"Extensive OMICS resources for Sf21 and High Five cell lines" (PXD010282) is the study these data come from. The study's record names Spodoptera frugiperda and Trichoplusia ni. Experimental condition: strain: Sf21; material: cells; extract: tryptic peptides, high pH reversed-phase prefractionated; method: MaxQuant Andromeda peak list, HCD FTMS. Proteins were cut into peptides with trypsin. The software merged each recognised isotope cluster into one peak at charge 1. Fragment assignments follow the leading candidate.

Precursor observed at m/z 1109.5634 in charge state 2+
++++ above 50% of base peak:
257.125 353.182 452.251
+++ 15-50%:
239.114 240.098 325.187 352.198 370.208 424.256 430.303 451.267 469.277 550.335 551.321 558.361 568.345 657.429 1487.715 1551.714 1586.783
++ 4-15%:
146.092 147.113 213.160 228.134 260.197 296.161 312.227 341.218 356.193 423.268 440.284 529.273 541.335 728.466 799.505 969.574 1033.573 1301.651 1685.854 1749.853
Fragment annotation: 147.113 (y1+), 260.197 (y2+), 430.303 (y4+), 558.361 (y5+), 657.429 (y6+), 728.466 (y7+), 799.505 (y8+), 1033.573 (y10+), 1551.714 (y15+), 1749.853 (y17+), 257.125 (b2+), 370.208 (b3+), 469.277 (b4+), 568.345 (b5+), 541.335 (y5-NH3+), 969.574 (y10-CH4SO+), 1301.651 (y13-CH4SO+), 1487.715 (y15-CH4SO+), 1586.783 (y16-CH4SO+), 1685.854 (y17-CH4SO+), 239.114 (b2-H2O+), 240.098 (b2-NH3+), 352.198 (b3-H2O+), 353.182 (b3-NH3+), 451.267 (b4-H2O+), 452.251 (b4-NH3+), 550.335 (b5-H2O+), 551.321 (b5-NH3+), 213.160 (int(LV)), 228.134 (int(VQ)), 312.227 (int(LVV)), 341.218 (int(QLV)), 356.193 (int(AVQG)), 440.284 (int(QLVV))
Potential peptides:
1. QQLVVVGEC(cam)GDSM(ox)AAVQGLLK | secure
Modifications: carbamidomethylation on C9 and oxidation on M13; Formula: C93H160N26O32S2; Error: -0.5 ppm; Explained intensity: 89%; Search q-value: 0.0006; Measured neutral mass: 2217.112 Da; Order not shown by the fragments: G7-D11, S12-M13, G18-L19